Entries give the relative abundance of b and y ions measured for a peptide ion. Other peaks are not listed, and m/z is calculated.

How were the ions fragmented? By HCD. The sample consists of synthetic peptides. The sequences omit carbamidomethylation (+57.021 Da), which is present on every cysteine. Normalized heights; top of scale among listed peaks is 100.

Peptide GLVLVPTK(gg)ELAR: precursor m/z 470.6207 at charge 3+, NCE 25
<peaks>
171.1128 12 = b2
175.1190 2 = y1
246.1561 2 = y2
270.1812 10 = b3
359.2401 2 = y3
365.7140 2 = y5 2+
383.2653 5 = b4
416.2378 1 = y6 2+
464.7642 100 = y7 2+
482.3337 2 = b5
488.2827 5 = y4
514.2984 30 = y8 2+
570.8404 6 = y9 2+
620.3746 9 = y10 2+
730.4206 2 = y5
831.4683 2 = y6
928.5211 27 = y7
1027.5895 3 = y8
</peaks>

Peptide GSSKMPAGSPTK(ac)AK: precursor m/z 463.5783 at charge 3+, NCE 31
<peaks>
145.0608 12 = b2
147.1128 4 = y1
218.1499 6 = y2
246.1178 4 = b5 2+
293.6816 82 = y5 2+
294.6441 7 = b6 2+
330.1627 4 = b7 2+
337.1976 3 = y6 2+
358.6734 1 = b8 2+
360.1878 9 = b4
388.2554 20 = y3
449.7533 4 = y9 2+
489.3031 45 = y4
491.2282 38 = b5
515.2735 3 = y10 2+
586.3559 100 = y5
659.3181 12 = b7
673.3879 7 = y6
716.3396 26 = b8
730.4094 26 = y7
801.4465 4 = y8
803.3716 6 = b9
898.4993 11 = y9
</peaks>

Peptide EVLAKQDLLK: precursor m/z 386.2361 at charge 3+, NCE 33
<peaks>
147.1128 100 = y1
187.1441 5 = y3 2+
229.1183 16 = b2
260.1969 36 = y2
342.2024 6 = b3
372.7343 37 = y6 2+
373.2809 21 = y3
408.2529 55 = y7 2+
464.7949 22 = y8 2+
488.3079 22 = y4
514.3292 2 = y9 2+
616.3665 69 = y5
669.3930 18 = b6
744.4614 31 = y6
815.4985 25 = y7
</peaks>

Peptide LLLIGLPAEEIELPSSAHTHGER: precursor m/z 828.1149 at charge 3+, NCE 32
<peaks>
175.1190 4 = y1
227.1754 77 = b2
340.2595 32 = b3
361.1830 6 = y3
453.3435 2 = b4
498.2419 8 = y4
510.3650 19 = b5
539.7549 9 = y10 2+
596.2969 5 = y11 2+
599.2896 6 = y5
623.4490 3 = b6
660.8182 3 = y12 2+
717.3602 3 = y13 2+
736.3485 6 = y6
781.8815 3 = y14 2+
807.3856 4 = y7
846.4028 6 = y15 2+
881.9214 3 = y16 2+
894.4177 4 = y8
930.4478 63 = y17 2+
981.4497 5 = y9
986.9898 5 = y18 2+
1015.5005 20 = y19 2+
1072.0426 10 = y20 2+
1078.5024 100 = y10
1128.5846 4 = y21 2+
1191.5865 20 = y11
1320.6292 21 = y12
1433.7131 9 = y13
1562.7557 4 = y14
1691.7983 2 = y15
1762.8354 2 = y16
1859.8882 2 = y17
</peaks>

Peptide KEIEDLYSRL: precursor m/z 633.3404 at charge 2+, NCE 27
<peaks>
258.1448 9 = b2
288.2030 3 = y2
371.2289 14 = b3
375.2350 9 = y3
500.2715 6 = b4
538.2984 19 = y4
567.7931 15 = b9 2+
615.2985 15 = b5
651.3824 31 = y5
728.3825 6 = b6
766.4094 36 = y6
895.4520 58 = y7
1008.5360 100 = y8
1137.5786 78 = y9
</peaks>

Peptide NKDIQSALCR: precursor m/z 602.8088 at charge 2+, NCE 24
<peaks>
175.1190 6 = y1
243.1452 27 = b2
335.1496 6 = y2
358.1721 30 = b3
448.2337 7 = y3
471.2562 22 = b4
519.2708 9 = y4
545.7873 32 = y9 2+
599.3148 11 = b5
606.3028 39 = y5
686.3468 2 = b6
734.3614 57 = y6
757.3839 5 = b7
847.4454 41 = y7
870.4680 2 = b8
962.4724 100 = y8
1030.4987 2 = b9
</peaks>

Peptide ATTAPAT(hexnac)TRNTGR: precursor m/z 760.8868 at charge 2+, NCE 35
<peaks>
173.0921 34 = b2
175.1190 69 = y1
274.1397 20 = b3
345.1768 25 = b4
447.2310 27 = y4
588.8020 100 = y9 2+
624.3206 70 = y10 2+
674.8444 32 = y11 2+
1176.5967 99 = y9
</peaks>

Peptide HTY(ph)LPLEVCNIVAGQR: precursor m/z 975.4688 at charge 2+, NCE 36
<peaks>
175.1190 20 = y1
239.1139 38 = b2
360.1990 6 = y3
431.2361 13 = y4
482.1435 53 = b3
530.3045 13 = y5
595.2276 27 = b4
757.4315 7 = y7
917.4622 22 = y8
1016.5306 27 = y9
1145.5731 23 = y10
1258.6572 13 = y11
1355.7100 100 = y12
1468.7941 13 = y13
</peaks>

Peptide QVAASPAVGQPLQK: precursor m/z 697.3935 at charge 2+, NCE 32
<peaks>
147.1128 5 = y1
228.1343 36 = b2
275.1714 12 = y2
299.1714 26 = b3
370.2085 9 = b4
388.2554 3 = y3
457.2405 7 = b5
469.2769 22 = y9 2+
485.3082 100 = y4
512.7929 4 = y10 2+
554.2933 1 = b6
613.3668 3 = y5
670.3882 39 = y6
769.4567 18 = y7
840.4938 10 = y8
937.5466 82 = y9
1024.5786 28 = y10
1095.6157 14 = y11
1166.6528 29 = y12
</peaks>

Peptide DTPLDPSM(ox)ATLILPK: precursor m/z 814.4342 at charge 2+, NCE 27
<peaks>
147.1128 1 = y1
217.0819 3 = b2
244.1656 20 = y2
314.1347 4 = b3
357.2496 12 = y3
427.2187 4 = b4
470.3337 2 = y4
542.2457 4 = b5
543.8150 12 = y10 2+
583.4178 1 = y5
601.3285 6 = y11 2+
684.4655 2 = y6
706.3969 100 = y13 2+
755.5026 2 = y7
756.9207 1 = y14 2+
902.5380 1 = y8
989.5700 2 = y9
1086.6228 48 = y10
1201.6497 20 = y11
1271.6188 2 = b12
1314.7338 3 = y12
1384.7029 1 = b13
1411.7865 3 = y13
</peaks>

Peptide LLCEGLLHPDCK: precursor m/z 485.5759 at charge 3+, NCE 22
<peaks>
227.1754 14 = b2
307.1435 7 = y2
387.2061 3 = b3
468.7522 1 = b8 2+
470.2395 6 = y8 2+
519.2231 8 = y4
534.7607 8 = y9 2+
574.7921 2 = b10 2+
614.7761 100 = y10 2+
656.2820 3 = y5
671.3181 20 = y11 2+
769.3661 2 = y6
939.4717 3 = y8
</peaks>

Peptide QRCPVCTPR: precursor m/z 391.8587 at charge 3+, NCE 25
<peaks>
175.1190 3 = y1
223.1024 5 = b3 2+
267.1287 5 = y4 2+
271.6288 5 = b4 2+
272.1717 10 = y2
285.1670 2 = b2
321.1630 4 = b5 2+
365.1892 2 = y6 2+
373.2194 16 = y3
401.1783 1 = b6 2+
445.1976 29 = b3
523.2551 4 = y8 2+
533.2501 100 = y4
632.3185 4 = y5
641.3188 8 = b5
729.3712 2 = y6
</peaks>

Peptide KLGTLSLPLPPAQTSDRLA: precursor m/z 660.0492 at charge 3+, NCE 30
<peaks>
203.1390 2 = y2
359.2401 2 = y3
405.7578 4 = b8 2+
479.7513 7 = y9 2+
510.8262 3 = b10 2+
528.2776 100 = y10 2+
561.2991 3 = y5
600.3715 2 = b6
662.3468 5 = y6
713.4556 17 = b7
790.4053 4 = y7
810.5084 2 = b8
861.4424 5 = y8
923.5924 30 = b9
958.4952 21 = y9
1055.5480 11 = y10
</peaks>